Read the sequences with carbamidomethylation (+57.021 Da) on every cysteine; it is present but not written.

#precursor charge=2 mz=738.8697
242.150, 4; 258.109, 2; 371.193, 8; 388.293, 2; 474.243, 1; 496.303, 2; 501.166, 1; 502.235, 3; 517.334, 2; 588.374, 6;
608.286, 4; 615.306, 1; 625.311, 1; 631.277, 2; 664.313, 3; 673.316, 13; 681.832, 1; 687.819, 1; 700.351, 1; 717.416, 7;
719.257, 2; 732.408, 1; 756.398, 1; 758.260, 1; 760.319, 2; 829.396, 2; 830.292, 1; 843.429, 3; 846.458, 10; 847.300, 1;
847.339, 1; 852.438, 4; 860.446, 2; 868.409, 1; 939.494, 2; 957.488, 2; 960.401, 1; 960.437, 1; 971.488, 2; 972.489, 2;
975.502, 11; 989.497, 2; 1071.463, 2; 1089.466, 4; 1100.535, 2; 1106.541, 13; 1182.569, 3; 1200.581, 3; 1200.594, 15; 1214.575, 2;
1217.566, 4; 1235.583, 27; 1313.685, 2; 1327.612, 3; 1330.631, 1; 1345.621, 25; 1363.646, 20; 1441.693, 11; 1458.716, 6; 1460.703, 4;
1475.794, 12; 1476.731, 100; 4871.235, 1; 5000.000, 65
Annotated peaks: b2 (242.150), b3 (371.193), y3 (388.293), b4 (502.235), y4 (517.334), y5 (588.374), b5 (631.277), y11-H2O^2+ (673.316), y6 (717.416), b6 (760.319), y7 (846.458), y8-H2O (957.488), b8 (960.401), y8 (975.502), y9 (1106.541), y10-H2O (1217.566), y10 (1235.583), b11 (1330.631), y11 (1363.646), parent (1476.731)
Putative IDs:
1) IQEMEEEAEKLK	99%
Modified residues: none | Precursor error: +4.8 ppm | Matched intensity: 53% | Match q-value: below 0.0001 | Stretches of unproven order: K10-L11

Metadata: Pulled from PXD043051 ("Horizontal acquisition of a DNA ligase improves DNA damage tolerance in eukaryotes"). Taxonomy: Adineta vaga. The sample: material: whole animal soluble protein extract. The digestion used trypsin. For these measurements the instrument was timsTOF Pro.